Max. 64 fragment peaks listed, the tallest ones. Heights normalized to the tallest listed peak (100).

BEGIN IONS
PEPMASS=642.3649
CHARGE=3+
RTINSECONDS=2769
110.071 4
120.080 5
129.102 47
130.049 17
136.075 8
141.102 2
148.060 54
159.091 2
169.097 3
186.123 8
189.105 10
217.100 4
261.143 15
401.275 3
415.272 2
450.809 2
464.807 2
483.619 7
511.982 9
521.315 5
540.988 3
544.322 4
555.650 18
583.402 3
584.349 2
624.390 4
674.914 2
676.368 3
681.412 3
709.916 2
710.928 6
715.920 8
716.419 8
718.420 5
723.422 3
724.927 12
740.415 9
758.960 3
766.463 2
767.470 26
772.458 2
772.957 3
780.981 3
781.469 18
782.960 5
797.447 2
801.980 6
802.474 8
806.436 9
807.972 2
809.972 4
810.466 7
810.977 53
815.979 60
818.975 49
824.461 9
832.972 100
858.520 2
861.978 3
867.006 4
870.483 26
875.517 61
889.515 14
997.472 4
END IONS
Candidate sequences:
1. GKKLRVFVYRNSLCIE - 0.99
PTMs: none; Intensity explained: 45%; Backbone bonds with an ion: 11 of 15; Measured neutral mass: 1924.073 Da; Residues whose order the peaks leave open: G1-K2, L4-R5, V6-F7, Y9-R10
Matched peaks: b14++ = 832.972 | y1 = 148.060 | y14++ = 870.483 | b13++ = 781.469 | y1-H2O = 130.049 | y2 = 261.143 | b15++ = 889.515 | b12++ = 724.927 | LC-CO internal = 189.105 | b14-NH3++ = 824.461 | y13++ = 806.436 | b2 = 186.123 | b12-NH3++ = 716.419 | imm(Y) = 136.075 | b12-H2O++ = 715.920 | imm(F) = 120.080 | b10++ = 624.390 | y8 = 997.472 | LC internal = 217.100 | b13-NH3++ = 772.957 | b11++ = 681.412 | b2-NH3 = 169.097 | b5 = 583.402 | b7++ = 415.272 | b8++ = 464.807 | b13-H2O++ = 772.458

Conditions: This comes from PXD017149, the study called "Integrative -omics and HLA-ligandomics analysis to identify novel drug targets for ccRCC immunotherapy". Material from Homo sapiens was analysed. Sample conditions: material: tumor tissue; clinical group: clear cell renal cell carcinoma; extract: HLA class II peptides (Tü39 and L243 immunoprecipitation). The samples were not digested with a protease. Spectra were acquired by HCD fragmentation; the instrument was LTQ Orbitrap.